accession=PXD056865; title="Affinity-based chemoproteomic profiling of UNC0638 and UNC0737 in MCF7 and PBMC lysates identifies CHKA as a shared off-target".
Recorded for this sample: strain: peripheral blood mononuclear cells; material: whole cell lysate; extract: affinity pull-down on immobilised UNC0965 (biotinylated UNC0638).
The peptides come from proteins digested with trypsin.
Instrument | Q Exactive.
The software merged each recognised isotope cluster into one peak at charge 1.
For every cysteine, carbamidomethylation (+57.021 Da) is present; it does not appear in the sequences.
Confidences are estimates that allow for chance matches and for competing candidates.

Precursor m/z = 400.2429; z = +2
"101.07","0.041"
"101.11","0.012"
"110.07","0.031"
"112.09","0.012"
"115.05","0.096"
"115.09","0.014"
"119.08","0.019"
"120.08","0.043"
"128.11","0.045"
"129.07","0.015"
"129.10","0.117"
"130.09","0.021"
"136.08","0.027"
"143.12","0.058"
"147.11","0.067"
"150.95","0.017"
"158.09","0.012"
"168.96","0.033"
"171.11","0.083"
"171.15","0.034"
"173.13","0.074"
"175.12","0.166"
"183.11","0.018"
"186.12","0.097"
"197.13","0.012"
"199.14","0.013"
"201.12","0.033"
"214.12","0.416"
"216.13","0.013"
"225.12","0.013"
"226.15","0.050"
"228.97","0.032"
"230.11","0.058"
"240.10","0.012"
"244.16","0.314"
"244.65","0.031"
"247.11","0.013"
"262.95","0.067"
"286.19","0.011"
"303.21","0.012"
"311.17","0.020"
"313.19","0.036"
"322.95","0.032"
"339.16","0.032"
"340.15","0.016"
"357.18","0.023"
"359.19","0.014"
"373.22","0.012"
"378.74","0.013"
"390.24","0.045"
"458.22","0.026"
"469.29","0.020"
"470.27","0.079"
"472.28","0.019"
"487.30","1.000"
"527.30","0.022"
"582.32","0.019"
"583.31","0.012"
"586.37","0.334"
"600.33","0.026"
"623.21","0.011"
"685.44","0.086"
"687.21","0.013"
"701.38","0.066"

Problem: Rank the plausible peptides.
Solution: (carb)-AVVPSKR (prob. 0.85)

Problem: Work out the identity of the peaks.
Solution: 487.30 y4, 214.12 b2, 586.37 y5, 175.12 y1, 186.12 a2, 115.05 b1, 685.44 y6, 470.27 y4-NH3, 390.24 y3, 313.19 b3, 171.15 int VV-CO, 469.29 y4-H2O, 216.13 int SK, 199.14 int VV, 158.09 y1-NH3, 303.21 y2, 197.13 int VP, 112.09 immonium R-NH3, 101.11 immonium K, 373.22 y3-NH3, 286.19 y2-NH3

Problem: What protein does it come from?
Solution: Heterogeneous nuclear ribonucleoprotein C-like 1 (HNRNPCL1, O60812), residues 139 to 145; it is shared, with other genes numbering 3.

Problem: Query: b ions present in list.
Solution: b1, b2 and b3.

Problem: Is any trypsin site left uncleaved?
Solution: missed=1; after K6.

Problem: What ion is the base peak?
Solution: The peak at m/z 487.30 comes from y4, that is, the last 4 residues (PSKR), charge 1+.